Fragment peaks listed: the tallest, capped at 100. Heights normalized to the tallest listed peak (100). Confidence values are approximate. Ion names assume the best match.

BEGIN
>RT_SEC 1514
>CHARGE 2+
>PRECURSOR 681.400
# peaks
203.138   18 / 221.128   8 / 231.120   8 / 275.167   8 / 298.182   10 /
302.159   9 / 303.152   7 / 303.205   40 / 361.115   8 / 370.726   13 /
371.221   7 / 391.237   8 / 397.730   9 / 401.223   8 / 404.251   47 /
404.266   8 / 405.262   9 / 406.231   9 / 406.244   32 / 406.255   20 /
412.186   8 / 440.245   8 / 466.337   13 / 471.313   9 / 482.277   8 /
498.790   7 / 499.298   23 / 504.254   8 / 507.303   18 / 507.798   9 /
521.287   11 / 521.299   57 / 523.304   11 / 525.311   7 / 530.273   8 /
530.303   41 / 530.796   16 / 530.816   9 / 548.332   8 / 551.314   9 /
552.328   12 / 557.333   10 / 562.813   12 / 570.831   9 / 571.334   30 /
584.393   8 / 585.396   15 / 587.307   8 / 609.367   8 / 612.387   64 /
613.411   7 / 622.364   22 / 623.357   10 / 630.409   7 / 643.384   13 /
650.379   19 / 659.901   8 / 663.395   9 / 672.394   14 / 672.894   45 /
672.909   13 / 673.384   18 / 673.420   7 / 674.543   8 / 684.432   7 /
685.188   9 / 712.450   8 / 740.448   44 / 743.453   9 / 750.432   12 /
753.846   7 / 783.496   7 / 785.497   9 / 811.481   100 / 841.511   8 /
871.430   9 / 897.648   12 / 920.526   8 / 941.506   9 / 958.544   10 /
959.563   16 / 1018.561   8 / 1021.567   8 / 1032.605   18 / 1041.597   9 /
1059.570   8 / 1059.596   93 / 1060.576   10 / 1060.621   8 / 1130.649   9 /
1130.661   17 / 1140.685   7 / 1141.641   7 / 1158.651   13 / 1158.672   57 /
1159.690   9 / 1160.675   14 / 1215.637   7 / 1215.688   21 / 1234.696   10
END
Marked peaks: 303.205 y3+ +VGK; 404.251 y4+ +T; 551.314 y5+ +F; 622.364 y6+ +A; 920.526 y9+ +GIQ; 1021.567 y10+ +T; 499.298 b5+; 612.387 b6+ +I; 740.448 b7+ +Q; 370.726 b7++; 811.481 b8+ +A; 406.244 b8++; 958.544 b9+ +F; 1059.596 b10+ +T; 530.303 b10++; 1158.672 b11+ +V; 1215.688 b12+ +G; 482.277 b5-NH3+; 298.182 b6-NH3++; 397.730 b8-NH3++; 941.506 b9-NH3+; 1041.597 b10-H2O+; 521.299 b10-H2O++; 1141.641 b11-NH3+; 570.831 b11-H2O++; 584.393 a6+; 712.450 a7+; 672.394 p-H2O++; 672.894 p-NH3++
Top hit: RAITGIQAFTVGK (0.99)
Modified residues: none; Cleavages seen: 10 of 12; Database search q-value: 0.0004; Protein: Glutaryl-CoA dehydrogenase, mitochondrial (Gcdh, Q60759); Taxon: Mus musculus; Order not fixed by the main ion series: R1-I3

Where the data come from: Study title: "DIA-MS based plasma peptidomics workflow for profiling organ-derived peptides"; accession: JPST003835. This sample is of Mus musculus origin. Recorded for this sample: material: liver; extract: endogenous peptide extract. The spectra come from peptides that were not subjected to protease digestion. Source instrument: timsTOF HT.